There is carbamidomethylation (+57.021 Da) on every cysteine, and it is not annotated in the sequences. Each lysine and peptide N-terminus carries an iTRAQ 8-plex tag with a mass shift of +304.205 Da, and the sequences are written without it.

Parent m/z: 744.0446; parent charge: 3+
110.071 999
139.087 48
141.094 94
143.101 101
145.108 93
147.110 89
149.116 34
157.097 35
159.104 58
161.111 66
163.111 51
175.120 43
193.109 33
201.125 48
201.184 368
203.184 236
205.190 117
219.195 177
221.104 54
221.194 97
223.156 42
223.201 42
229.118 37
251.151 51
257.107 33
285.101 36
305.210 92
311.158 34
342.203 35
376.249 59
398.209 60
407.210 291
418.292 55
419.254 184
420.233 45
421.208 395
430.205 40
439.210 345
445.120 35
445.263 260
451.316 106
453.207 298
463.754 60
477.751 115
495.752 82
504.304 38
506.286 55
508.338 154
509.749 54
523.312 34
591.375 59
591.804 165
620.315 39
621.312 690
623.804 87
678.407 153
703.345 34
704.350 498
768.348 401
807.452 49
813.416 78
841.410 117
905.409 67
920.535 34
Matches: {"NSDM[+15.9949]HLLDLESM[+15.9949]GK": "secure, 99%"}
Mods: oxidation on M4 and oxidation on M12 | Elemental formula: C79[13C]14H156N24[15N]2O32S2 | Monoisotopic mass: 2229.1231 Da | Bonds covered: 9 of 13 | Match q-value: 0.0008
Labelled peaks:
* 110.071 = immonium H
* 621.312 = b3
* 704.350 = b4-CH4SO
* 768.348 = b4
* 453.207 = b5 2+
* 419.254 = b1
* 508.338 = y2
* 678.407 = y4-CH4SO
* 841.410 = b5-CH4SO
* 451.316 = y1
* 305.210 = cleaved tag
* 623.804 = b8 2+
* 905.409 = b5
* 591.375 = y3-CH4SO
* 506.286 = b2
* 509.749 = b6 2+
* 807.452 = y5-CH4SO
* 342.203 = int LLD
* 920.535 = y6-CH4SO

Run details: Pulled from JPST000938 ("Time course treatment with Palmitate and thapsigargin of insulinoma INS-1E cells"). The specimen is from Rattus rattus. Sample details: material: INS-1E insulinoma cells; strain: INS-1E. Proteins were subjected to digestion with trypsin. Recorded with HCD fragmentation (instrument: LTQ Orbitrap Velos).